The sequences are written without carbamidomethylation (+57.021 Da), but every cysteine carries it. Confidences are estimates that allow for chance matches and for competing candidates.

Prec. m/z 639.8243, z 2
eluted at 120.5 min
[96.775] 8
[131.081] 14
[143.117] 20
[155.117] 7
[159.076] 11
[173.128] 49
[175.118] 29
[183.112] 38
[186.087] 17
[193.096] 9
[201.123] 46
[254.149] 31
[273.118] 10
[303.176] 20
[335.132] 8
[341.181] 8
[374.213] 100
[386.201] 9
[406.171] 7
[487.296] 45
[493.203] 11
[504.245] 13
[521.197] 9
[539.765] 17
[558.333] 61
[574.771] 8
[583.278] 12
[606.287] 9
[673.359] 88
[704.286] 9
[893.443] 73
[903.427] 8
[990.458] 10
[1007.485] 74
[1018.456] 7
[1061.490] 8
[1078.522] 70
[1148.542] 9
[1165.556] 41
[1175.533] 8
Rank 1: no reliable match
Precursor neutral mass: 1277.634 Da

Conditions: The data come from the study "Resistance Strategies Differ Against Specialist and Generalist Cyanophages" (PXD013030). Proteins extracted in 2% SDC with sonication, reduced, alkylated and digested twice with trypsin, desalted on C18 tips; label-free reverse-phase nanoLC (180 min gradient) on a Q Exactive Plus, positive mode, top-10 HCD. Conditions of this sample: organism: Synechococcus; treatment: cyanophage infection. Peptides were produced with trypsin as the protease. Fragmentation type: HCD.